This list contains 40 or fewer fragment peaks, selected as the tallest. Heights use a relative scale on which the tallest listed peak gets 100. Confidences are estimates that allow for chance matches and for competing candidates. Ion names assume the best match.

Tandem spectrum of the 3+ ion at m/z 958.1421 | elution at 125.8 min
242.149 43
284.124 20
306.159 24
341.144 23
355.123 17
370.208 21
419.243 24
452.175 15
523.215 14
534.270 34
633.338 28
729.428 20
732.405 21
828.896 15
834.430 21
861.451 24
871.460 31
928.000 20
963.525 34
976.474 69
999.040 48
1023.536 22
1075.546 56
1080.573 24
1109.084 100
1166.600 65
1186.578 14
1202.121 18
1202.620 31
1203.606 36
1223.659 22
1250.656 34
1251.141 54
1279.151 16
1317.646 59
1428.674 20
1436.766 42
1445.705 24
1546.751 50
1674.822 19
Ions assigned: {"284.124": "internal PAD", "341.144": "internal AN[Deamidated]GP", "355.123": "b4-H2O", "452.175": "b5-H2O", "523.215": "b6-H2O", "729.428": "y6", "871.460": "y15^2", "928.000": "y16^2", "963.525": "y17^2", "999.040": "y18^2", "1080.573": "y19^2", "1109.084": "y20^2", "1166.600": "y21^2", "1202.121": "y22^2", "1202.620": "y22^2 M+1", "1250.656": "y23^2", "1279.151": "y24^2"}
What it could be:
#1 EAN[Deamidated]GPADGYAAIAQADRLTQEPESIRK - 0.85
Modifications: deamidation on N3; Calculated monoisotopic mass: 2871.3999 Da; Bonds covered: 11 of 26

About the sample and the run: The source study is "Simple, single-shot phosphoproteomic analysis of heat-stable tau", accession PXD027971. Species listed for the study: Macaca mulatta and Rattus norvegicus. Experimental condition: material: dorsolateral prefrontal cortex; time: 25.3 years of age; age group: aged; extract: heat-stable fraction, total lysate (unenriched). Digestion protease: trypsin. Instrument of acquisition: Q Exactive.